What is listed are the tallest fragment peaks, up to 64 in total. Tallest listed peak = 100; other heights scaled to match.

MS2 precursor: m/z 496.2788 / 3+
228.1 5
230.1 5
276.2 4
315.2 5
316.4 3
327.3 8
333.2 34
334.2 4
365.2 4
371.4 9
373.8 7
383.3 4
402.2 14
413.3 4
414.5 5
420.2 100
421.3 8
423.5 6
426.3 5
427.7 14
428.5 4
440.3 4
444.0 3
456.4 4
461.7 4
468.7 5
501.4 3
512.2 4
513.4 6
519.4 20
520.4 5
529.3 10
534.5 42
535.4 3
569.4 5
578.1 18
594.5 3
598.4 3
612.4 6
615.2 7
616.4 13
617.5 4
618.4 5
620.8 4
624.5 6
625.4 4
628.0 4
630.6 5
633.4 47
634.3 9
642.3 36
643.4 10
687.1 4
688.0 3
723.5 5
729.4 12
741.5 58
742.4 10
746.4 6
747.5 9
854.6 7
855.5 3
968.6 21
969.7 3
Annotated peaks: 230.1 -> b2, 276.2 -> y2, 315.2 -> y3-H2O, 333.2 -> y3, 371.4 -> b7^2, 373.8 -> y7^2, 402.2 -> y4-H2O, 420.2 -> y4, 421.3 -> y4 13C, 427.7 -> b8^2, 512.2 -> b5-NH3, 519.4 -> y5, 520.4 -> y5 13C, 529.3 -> b5, 534.5 -> b10^2, 578.1 -> b11^2, 633.4 -> y6, 634.3 -> y6 13C, 642.3 -> b6, 643.4 -> b6 13C, 729.4 -> y7-NH3, 741.5 -> b7, 742.4 -> b7 13C, 746.4 -> y7, 854.6 -> b8, 855.5 -> b8 13C, 968.6 -> b9, 969.7 -> b9 13C
Best candidate: TQDALIVLNVSGTR
P(correct): 99%
Molecular formula: C63H111N19O22; Theoretical neutral mass: 1485.8151 Da; Error: -0.4 ppm; Bond coverage: 9 of 13; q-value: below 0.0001

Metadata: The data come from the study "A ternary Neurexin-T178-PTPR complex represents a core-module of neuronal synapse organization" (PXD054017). Species in the dataset: Mus musculus and Rattus norvegicus. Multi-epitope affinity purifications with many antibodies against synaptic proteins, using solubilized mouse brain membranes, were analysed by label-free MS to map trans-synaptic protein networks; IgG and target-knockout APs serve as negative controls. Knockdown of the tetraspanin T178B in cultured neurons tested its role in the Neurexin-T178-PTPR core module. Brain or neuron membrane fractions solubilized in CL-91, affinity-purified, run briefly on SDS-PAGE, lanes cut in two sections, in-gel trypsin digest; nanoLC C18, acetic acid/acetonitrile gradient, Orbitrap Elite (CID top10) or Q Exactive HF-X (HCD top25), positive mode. Peptides were generated by digestion with trypsin. Expect fragment mass errors of up to 0.5 m/z.